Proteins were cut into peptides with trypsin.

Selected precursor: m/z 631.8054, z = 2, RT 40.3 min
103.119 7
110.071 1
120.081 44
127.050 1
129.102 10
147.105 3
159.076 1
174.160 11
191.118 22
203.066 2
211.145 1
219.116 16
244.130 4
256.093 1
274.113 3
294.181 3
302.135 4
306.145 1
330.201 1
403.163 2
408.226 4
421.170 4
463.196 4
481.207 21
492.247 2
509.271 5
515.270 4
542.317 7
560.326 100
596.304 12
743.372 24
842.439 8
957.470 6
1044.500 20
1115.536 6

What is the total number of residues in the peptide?
Number of residues: 11.

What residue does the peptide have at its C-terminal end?
K, that is, lysine.

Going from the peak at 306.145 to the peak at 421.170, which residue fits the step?
The gap equals 115.025 and corresponds to aspartate (D), which has a residue mass of 115.027.

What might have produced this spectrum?
FASDVFSTNFK (very strong, 99%)

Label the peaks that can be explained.
- imm. F, 120.081
- y6, 743.372
- a2, 191.118
- y9, 1044.500
- y5, 596.304
- y1-H2O, 129.102
- y7, 842.439
- y10, 1115.536
- y8, 957.470
- y4, 509.271
- y3, 408.226
- b4, 421.170
- int. SDV, 302.135
- y2, 294.181
- y4-NH3, 492.247
- b4-H2O, 403.163
- int. SD, 203.066
- b3, 306.145
- int. AS, 159.076

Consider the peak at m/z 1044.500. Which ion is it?
Peak m/z 1044.500 -> y9: the last 9 residues (SDVFSTNFK), charge 1+.